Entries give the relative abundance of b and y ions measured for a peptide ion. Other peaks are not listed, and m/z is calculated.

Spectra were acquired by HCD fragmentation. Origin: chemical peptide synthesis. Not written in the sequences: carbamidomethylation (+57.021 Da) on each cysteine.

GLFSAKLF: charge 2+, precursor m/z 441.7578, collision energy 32
* 166.086 -> 47 y1
* 171.113 -> 58 b2
* 279.170 -> 17 y2
* 318.181 -> 9 b3
* 356.705 -> 12 y6++
* 407.265 -> 51 y3
* 478.302 -> 47 y4
* 565.334 -> 100 y5
* 712.403 -> 45 y6
* 717.429 -> 10 b7

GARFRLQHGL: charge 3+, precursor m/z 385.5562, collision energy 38
* 129.066 -> 15 b2
* 132.102 -> 67 y1
* 189.123 -> 22 y2
* 285.167 -> 13 b3
* 294.672 -> 67 b5++
* 326.182 -> 8 y3
* 351.214 -> 19 b6++
* 415.243 -> 100 b7++
* 432.235 -> 6 b4
* 483.773 -> 6 b8++
* 512.283 -> 5 b9++
* 588.336 -> 5 b5
* 701.421 -> 18 b6
* 829.479 -> 11 b7

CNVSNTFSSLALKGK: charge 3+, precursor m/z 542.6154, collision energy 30
* 147.113 -> 8 y1
* 204.134 -> 25 y2
* 258.679 -> 5 y5++
* 275.081 -> 47 b2
* 315.221 -> 9 y6++
* 332.229 -> 30 y3
* 358.737 -> 12 y7++
* 374.149 -> 31 b3
* 402.253 -> 15 y8++
* 445.313 -> 27 y4
* 461.181 -> 8 b4
* 475.787 -> 8 y9++
* 516.350 -> 70 y5
* 526.311 -> 5 y10++
* 575.224 -> 10 b5
* 583.332 -> 11 y11++
* 626.848 -> 33 y12++
* 629.434 -> 31 y6
* 676.272 -> 41 b6
* 676.383 -> 23 y13++
* 716.466 -> 45 y7
* 733.404 -> 5 y14++
* 803.499 -> 100 y8
* 823.340 -> 4 b7
* 950.567 -> 19 y9
* 1051.615 -> 7 y10
* 1252.690 -> 2 y12

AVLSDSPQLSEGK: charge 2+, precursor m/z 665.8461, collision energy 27
* 147.113 -> 2 y1
* 171.113 -> 100 b2
* 204.134 -> 16 y2
* 284.197 -> 32 b3
* 333.177 -> 8 y3
* 371.229 -> 11 b4
* 379.706 -> 5 y7++
* 420.209 -> 28 y4
* 423.222 -> 2 y8++
* 486.256 -> 4 b5
* 524.251 -> 3 y10++
* 533.293 -> 10 y5
* 573.288 -> 6 b6
* 580.793 -> 43 y11++
* 630.328 -> 2 y12++
* 661.352 -> 3 y6
* 758.404 -> 45 y7
* 798.399 -> 2 b8
* 845.436 -> 30 y8
* 911.483 -> 2 b9
* 960.463 -> 38 y9
* 1047.495 -> 82 y10
* 1160.579 -> 44 y11

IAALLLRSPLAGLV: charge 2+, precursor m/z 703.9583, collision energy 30
* 118.086 -> 37 y1
* 185.128 -> 65 b2
* 231.170 -> 37 y2
* 256.166 -> 78 b3
* 369.250 -> 34 b4
* 482.334 -> 19 b5
* 569.366 -> 28 y6
* 588.877 -> 16 b12++
* 838.551 -> 31 b8
* 925.583 -> 43 y9
* 1038.667 -> 38 y10
* 1048.688 -> 26 b10
* 1119.725 -> 49 b11
* 1176.746 -> 100 b12
* 1222.788 -> 18 y12

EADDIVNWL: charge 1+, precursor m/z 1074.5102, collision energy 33
* 201.087 -> 8 b2
* 316.114 -> 9 b3
* 318.181 -> 25 y2
* 431.141 -> 100 b4
* 432.224 -> 7 y3
* 544.225 -> 45 b5
* 643.293 -> 21 b6
* 757.336 -> 5 b7
* 943.416 -> 6 b8

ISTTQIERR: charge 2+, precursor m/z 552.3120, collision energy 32
* 175.119 -> 83 y1
* 201.123 -> 27 b2
* 302.171 -> 4 b3
* 331.220 -> 100 y2
* 351.206 -> 5 y5++
* 401.730 -> 12 y6++
* 403.219 -> 3 b4
* 452.254 -> 37 y7++
* 460.263 -> 8 y3
* 495.770 -> 69 y8++
* 531.277 -> 19 b5
* 573.347 -> 9 y4
* 644.361 -> 5 b6
* 701.405 -> 10 y5
* 773.404 -> 8 b7
* 802.453 -> 9 y6
* 903.501 -> 9 y7
* 929.505 -> 37 b8
* 990.533 -> 10 y8

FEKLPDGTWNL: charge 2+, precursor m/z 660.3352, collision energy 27
* 132.102 -> 16 y1
* 246.145 -> 68 y2
* 277.118 -> 46 b2
* 405.213 -> 27 b3
* 432.224 -> 19 y3
* 518.297 -> 100 b4
* 537.766 -> 12 b9++
* 594.788 -> 25 b10++
* 615.350 -> 7 b5
* 730.377 -> 13 b6
* 787.398 -> 8 b7
* 802.373 -> 91 y7
* 888.446 -> 59 b8
* 915.457 -> 29 y8
* 1043.552 -> 62 y9
* 1074.526 -> 50 b9
* 1172.595 -> 10 y10
* 1188.568 -> 15 b10

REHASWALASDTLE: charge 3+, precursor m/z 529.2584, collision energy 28
* 148.060 -> 100 y1
* 247.627 -> 1 b4++
* 261.145 -> 25 y2
* 291.143 -> 1 b5++
* 362.192 -> 2 y3
* 384.183 -> 7 b6++
* 419.701 -> 42 b7++
* 423.210 -> 2 b3
* 476.243 -> 51 b8++
* 494.247 -> 6 b4
* 511.762 -> 58 b9++
* 555.278 -> 21 b10++
* 581.279 -> 5 b5
* 612.791 -> 81 b11++
* 663.315 -> 75 b12++
* 719.857 -> 4 b13++
* 767.358 -> 6 b6
* 838.395 -> 17 b7
* 951.480 -> 16 b8
* 1022.517 -> 12 b9
* 1109.549 -> 4 b10
* 1224.576 -> 2 b11
* 1325.623 -> 1 b12

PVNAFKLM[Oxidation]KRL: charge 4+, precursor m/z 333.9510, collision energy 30
* 132.102 -> 5 y1
* 197.128 -> 63 b2
* 282.170 -> 7 y4++
* 288.203 -> 25 y2
* 311.171 -> 100 b3
* 338.712 -> 8 y5++
* 382.208 -> 40 b4
* 385.732 -> 5 b7++
* 402.760 -> 53 y6++
* 416.298 -> 31 y3
* 476.294 -> 35 y7++
* 511.813 -> 23 y8++
* 563.333 -> 30 y4
* 568.834 -> 21 y9++
* 676.417 -> 36 y5
* 804.512 -> 11 y6
* 951.581 -> 3 y7

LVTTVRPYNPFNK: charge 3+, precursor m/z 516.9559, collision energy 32
* 147.113 -> 5 y1
* 213.160 -> 15 b2
* 261.156 -> 13 y2
* 408.224 -> 2 y3
* 505.277 -> 10 y4
* 518.272 -> 1 y8++
* 567.806 -> 4 y9++
* 618.330 -> 11 y10++
* 619.320 -> 1 y5
* 668.854 -> 100 y11++
* 718.388 -> 18 y12++
* 879.436 -> 3 y7

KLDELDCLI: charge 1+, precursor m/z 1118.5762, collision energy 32
* 242.186 -> 10 b2
* 245.186 -> 2 y2
* 357.213 -> 33 b3
* 405.217 -> 6 y3
* 486.256 -> 31 b4
* 520.244 -> 3 y4
* 599.340 -> 59 b5
* 633.328 -> 2 y5
* 714.367 -> 100 b6
* 874.398 -> 45 b7
* 987.482 -> 63 b8

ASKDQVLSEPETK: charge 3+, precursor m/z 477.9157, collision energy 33
* 147.113 -> 4 y1
* 159.076 -> 4 b2
* 237.632 -> 7 y4++
* 248.160 -> 40 y2
* 265.632 -> 4 b5++
* 287.171 -> 3 b3
* 315.166 -> 3 b6++
* 377.203 -> 4 y3
* 402.198 -> 8 b4
* 474.256 -> 100 y4
* 530.257 -> 31 b5
* 603.298 -> 6 y5
* 629.325 -> 36 b6
* 637.335 -> 2 y11++
* 680.851 -> 2 y12++
* 690.330 -> 56 y6
* 742.409 -> 2 b7
* 803.415 -> 18 y7
* 1145.568 -> 1 y10